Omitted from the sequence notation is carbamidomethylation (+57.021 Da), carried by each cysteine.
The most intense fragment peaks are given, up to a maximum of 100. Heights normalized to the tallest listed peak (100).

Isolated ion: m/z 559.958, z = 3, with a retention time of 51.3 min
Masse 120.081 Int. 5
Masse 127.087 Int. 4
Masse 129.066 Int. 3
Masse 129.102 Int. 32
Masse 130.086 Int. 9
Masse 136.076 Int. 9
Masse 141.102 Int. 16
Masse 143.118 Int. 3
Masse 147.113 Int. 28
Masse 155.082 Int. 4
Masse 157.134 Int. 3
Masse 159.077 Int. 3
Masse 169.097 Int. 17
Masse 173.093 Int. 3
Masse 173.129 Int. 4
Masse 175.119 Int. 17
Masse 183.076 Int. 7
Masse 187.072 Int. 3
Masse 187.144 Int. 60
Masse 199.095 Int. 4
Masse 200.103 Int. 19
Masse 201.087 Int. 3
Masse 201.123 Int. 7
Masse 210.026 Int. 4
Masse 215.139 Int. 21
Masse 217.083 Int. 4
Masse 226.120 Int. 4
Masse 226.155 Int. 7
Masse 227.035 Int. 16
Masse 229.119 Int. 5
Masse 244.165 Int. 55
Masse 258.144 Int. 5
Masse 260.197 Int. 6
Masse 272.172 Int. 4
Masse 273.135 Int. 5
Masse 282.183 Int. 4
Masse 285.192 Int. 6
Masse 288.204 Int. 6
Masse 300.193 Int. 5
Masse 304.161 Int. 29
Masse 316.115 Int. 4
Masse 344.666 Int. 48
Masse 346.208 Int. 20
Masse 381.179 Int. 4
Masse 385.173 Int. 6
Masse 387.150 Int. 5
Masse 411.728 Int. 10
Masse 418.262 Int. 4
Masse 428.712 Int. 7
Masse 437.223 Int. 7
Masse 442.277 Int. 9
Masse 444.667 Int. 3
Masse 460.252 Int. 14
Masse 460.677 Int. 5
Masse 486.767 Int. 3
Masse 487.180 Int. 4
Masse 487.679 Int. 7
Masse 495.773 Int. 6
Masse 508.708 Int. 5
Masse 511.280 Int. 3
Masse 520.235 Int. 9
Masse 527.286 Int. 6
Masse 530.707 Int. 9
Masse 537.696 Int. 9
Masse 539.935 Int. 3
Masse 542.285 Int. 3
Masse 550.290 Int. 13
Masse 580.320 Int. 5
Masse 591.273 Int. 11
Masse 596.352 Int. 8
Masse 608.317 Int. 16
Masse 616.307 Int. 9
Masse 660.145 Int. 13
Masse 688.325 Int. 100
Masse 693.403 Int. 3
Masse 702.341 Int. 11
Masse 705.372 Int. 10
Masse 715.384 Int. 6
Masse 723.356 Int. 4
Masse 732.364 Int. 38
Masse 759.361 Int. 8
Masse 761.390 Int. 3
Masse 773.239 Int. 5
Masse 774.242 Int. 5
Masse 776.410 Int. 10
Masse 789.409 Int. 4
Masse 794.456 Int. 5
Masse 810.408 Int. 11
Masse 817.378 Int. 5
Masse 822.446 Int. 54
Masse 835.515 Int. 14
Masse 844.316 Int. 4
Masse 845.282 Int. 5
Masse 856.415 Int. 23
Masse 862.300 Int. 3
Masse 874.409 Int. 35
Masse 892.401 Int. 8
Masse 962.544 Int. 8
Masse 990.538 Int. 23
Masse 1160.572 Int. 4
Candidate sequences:
- TLARPGPEPAPATDER (99%)
Calculated monoisotopic mass: 1676.8482 Da
Bonds covered: 11 of 15
Organism: Homo sapiens
Precursor neutral mass: 1676.852 Da
Labelled peaks: {"127.087": "int. PG-CO", "141.102": "int. PA-CO", "155.082": "int. PG", "169.097": "int. PA", "173.093": "int. AT", "175.119": "y1", "187.144": "a2", "215.139": "b2", "217.083": "int. TD", "304.161": "y2", "344.666": "y6^2", "381.179": "int. PGPE", "385.173": "int. PATD", "411.728": "b8^2", "428.712": "y8^2", "442.277": "b4", "460.252": "b9^2", "486.767": "b10-H2O^2", "495.773": "b10^2", "520.235": "y4", "591.273": "y5", "596.352": "b6", "688.325": "y6", "693.403": "b7", "723.356": "y14-H2O^2", "732.364": "y14^2", "759.361": "y7", "794.456": "a8", "822.446": "b8", "856.415": "y8", "962.544": "a10", "990.538": "b10"}

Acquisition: The biological source of the sample is Homo sapiens. Fragmentation mode: HCD.